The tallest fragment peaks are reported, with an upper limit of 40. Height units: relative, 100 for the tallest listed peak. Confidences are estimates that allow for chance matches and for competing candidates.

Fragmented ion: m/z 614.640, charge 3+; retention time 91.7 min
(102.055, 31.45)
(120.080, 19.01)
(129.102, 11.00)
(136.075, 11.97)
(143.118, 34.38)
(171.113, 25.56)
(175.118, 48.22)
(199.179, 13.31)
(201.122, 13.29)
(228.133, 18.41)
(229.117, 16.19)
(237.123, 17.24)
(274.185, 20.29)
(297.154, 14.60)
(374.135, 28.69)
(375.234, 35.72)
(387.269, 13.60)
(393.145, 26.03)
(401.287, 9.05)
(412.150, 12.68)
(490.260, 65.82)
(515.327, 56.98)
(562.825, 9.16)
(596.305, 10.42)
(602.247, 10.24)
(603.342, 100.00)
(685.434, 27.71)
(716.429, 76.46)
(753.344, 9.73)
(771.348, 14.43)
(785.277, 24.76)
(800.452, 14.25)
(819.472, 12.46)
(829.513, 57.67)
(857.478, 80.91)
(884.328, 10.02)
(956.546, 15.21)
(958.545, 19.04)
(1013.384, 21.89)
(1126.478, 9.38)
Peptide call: TYM[Oxidation]PEM[Oxidation]VELLIDSIR
Assignment confidence: high, 99%
Modified residues: oxidation on M3 and oxidation on M6
Calculated monoisotopic mass: 1840.8951 Da
Bonds covered: 9 of 14
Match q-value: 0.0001
Protein: Alpha-MPP (AXG93_2931s1140, A0A176VX73)
Precursor neutral mass: 1840.898 Da
Residues the ladder does not order: T1-M3, P4-M6, S13-I14
Marked peaks:
- 102.055: E immonium
- 136.075: Y immonium
- 175.118: y1
- 201.122: int. SI
- 229.117: int. VE
- 237.123: a2
- 374.135: int. M[Oxidation]PE
- 375.234: y3
- 412.150: b3
- 490.260: y4
- 602.247: int. PEM[Oxidation]VE
- 603.342: y5
- 716.429: y6
- 785.277: b6
- 829.513: y7
- 958.545: y8
- 1013.384: b8
- 1126.478: b9
Further peaks fit a co-eluting peptide: GLGLEADDLVGDGIQLVR, 3+, precursor 614.00. Ions: b2 171.113, b3 228.133, y2 274.185, y3 387.269, y4 515.327, y6 685.434, b8 771.348, y8 857.478, y9 956.546

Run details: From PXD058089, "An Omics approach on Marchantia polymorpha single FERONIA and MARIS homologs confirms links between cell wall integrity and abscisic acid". In terms of species, the sample is from Marchantia polymorpha. Recorded for this sample: run type: fraction series; material: thallus with rhizoids; pooled conditions: Tak-1, Tak-2, Mpfer-1, Mpmri-1; extract: strong cation exchange fractionation; fraction: SCX fraction 7. The enzyme used for digestion was trypsin. Acquisition details: instrument Q Exactive Plus, fragmentation HCD.